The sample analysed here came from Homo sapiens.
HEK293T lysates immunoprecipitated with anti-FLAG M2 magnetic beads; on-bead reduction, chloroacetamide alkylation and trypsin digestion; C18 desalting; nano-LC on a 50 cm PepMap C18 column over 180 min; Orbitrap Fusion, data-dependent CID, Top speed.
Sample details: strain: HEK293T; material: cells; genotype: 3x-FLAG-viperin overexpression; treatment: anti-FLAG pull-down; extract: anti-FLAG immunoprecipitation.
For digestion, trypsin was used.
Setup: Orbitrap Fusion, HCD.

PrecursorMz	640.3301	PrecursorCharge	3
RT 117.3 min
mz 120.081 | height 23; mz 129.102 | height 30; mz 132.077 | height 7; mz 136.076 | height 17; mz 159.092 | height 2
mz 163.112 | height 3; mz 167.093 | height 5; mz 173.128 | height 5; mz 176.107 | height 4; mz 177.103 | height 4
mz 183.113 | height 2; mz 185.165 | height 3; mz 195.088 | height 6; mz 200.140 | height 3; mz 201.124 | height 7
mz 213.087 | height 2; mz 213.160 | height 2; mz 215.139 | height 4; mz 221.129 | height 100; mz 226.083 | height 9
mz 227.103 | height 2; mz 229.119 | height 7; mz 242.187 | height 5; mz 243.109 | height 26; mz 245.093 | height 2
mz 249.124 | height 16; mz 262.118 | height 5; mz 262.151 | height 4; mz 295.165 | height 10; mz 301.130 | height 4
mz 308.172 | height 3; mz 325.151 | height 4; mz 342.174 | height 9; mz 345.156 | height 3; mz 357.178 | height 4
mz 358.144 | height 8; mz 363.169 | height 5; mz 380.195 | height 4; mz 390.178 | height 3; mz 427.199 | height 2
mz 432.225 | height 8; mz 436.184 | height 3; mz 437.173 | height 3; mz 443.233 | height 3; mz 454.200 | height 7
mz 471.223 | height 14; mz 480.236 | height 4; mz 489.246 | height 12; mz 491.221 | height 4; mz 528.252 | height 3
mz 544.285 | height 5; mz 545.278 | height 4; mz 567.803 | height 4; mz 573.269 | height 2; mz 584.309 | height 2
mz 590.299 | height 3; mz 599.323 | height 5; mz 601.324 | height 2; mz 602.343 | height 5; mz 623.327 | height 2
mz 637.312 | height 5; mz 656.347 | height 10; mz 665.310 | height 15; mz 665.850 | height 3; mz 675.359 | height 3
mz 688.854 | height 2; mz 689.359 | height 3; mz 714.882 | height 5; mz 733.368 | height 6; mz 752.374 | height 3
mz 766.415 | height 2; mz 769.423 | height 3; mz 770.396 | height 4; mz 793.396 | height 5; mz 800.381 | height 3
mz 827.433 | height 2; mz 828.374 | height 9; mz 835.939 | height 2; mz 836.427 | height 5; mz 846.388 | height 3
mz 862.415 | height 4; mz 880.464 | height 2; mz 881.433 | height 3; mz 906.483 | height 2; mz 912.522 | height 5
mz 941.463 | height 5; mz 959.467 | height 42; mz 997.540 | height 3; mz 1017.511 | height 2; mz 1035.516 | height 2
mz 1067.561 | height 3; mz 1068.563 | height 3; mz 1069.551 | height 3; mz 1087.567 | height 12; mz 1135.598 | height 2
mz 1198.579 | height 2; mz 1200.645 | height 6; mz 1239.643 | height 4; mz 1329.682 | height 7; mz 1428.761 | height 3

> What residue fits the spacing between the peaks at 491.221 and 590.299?
With a residue mass of 99.068, valine (V) matches the gap of 99.078.

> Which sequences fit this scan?
TFNQVEIKPEMIGHYL
Confidence in the match: confident, 99%

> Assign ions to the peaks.
a2+	221.129
y8+	959.467
internal-NQ	243.109
imm F	120.081
imm Y	136.076
b2+	249.124
internal-PEMIGH	665.310
internal-NQVE	471.223
y9+	1087.567
y4+	489.246
y11-H2O++	656.347
y2+	295.165
y3+	432.225
internal-PEM	358.144
internal-VE	229.119
y11+	1329.682
internal-VE-CO	201.124
y10+	1200.645
internal-GH	195.088
y6+	733.368
y9++	544.285
y8-H2O+	941.463
internal-FN	262.118
y12++	714.882
b3+	363.169
internal-IK	242.187
internal-GH-CO	167.093
y8++	480.236
b4+	491.221
y13-NH3++	770.396
internal-QVE	357.178
internal-HY	301.130
y7+	862.415
y9-H2O+	1069.551
internal-PEMIG	528.252
y12+	1428.761
internal-FNQ	390.178
b5+	590.299
internal-IGH	308.172
b3-H2O+	345.156
y14++	835.939
internal-PE	227.103
b5-NH3+	573.269

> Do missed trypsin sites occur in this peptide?
None present.

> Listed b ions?
b2, b3, b4 and b5.